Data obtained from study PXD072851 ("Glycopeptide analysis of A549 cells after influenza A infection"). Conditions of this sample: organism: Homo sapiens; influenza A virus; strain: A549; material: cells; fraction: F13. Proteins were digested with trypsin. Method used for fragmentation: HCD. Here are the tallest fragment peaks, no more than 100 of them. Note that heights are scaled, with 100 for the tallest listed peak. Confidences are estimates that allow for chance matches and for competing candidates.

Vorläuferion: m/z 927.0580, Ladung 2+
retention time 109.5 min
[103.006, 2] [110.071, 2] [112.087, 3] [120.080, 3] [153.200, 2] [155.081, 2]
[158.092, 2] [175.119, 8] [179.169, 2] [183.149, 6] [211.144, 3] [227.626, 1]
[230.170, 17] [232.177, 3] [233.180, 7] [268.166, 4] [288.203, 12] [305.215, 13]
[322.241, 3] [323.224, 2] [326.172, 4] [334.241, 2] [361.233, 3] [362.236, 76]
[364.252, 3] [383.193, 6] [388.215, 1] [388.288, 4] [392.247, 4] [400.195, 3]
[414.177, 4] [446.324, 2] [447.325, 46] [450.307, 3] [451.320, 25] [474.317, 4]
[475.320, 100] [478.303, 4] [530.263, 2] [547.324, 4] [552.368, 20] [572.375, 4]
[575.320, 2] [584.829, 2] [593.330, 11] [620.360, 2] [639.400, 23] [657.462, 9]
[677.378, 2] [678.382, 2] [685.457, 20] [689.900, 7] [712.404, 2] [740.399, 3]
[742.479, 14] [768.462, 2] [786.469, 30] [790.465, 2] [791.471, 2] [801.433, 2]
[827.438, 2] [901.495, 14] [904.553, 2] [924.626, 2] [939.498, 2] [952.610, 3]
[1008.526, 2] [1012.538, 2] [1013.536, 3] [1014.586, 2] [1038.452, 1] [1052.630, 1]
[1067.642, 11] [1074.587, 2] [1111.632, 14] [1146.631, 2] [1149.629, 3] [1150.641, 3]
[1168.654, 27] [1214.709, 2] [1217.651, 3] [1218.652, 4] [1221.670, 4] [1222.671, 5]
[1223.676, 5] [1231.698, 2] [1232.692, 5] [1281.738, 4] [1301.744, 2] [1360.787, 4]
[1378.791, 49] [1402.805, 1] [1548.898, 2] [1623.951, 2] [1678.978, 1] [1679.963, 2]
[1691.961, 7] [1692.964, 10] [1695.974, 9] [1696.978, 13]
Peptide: [+304.2071]-GIPLGPLDFSTK[+304.2071] 0.99
Modifications: a TMTpro tag on the N-terminus and a TMTpro tag on K12
Elemental formula: C74[13C]14H143N15[15N]4O23
Calculated monoisotopic mass: 1852.0955 Da
Mass error: +3.2 ppm
Share of listed intensity explained: 73%
Backbone bonds with an ion: 11 of 11
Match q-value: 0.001
Species: Homo sapiens
Termini: one end was not made by the enzyme
Residues whose order the peaks leave open: none
Peak assignments:
m/z 451.320: y1+
m/z 552.368: y2+
m/z 639.400: y3+
m/z 786.469: y4+
m/z 901.495: y5+
m/z 1014.586: y6+
m/z 1111.632: y7+
m/z 1168.654: y8+
m/z 584.829: y8++
m/z 1281.738: y9+
m/z 1378.791: y10+
m/z 689.900: y10++
m/z 362.236: b1+
m/z 475.320: b2+
m/z 572.375: b3+
m/z 685.457: b4+
m/z 742.479: b5+
m/z 952.610: b7+
m/z 1067.642: b8+
m/z 1214.709: b9+
m/z 1301.744: b10+
m/z 768.462: y4-H2O+
m/z 1150.641: y8-H2O+
m/z 1360.787: y10-H2O+
m/z 334.241: a1+
m/z 447.325: a2+
m/z 657.462: a4+
m/z 924.626: a7+
m/z 155.081: internal-GP
m/z 183.149: internal-IP-CO
m/z 211.144: internal-IP
m/z 268.166: internal-PLG
m/z 326.172: internal-PLD
m/z 383.193: internal-GPLD
m/z 478.303: internal-PLGPL
m/z 593.330: internal-PLGPLD
m/z 120.080: imm F
m/z 305.215: intact tag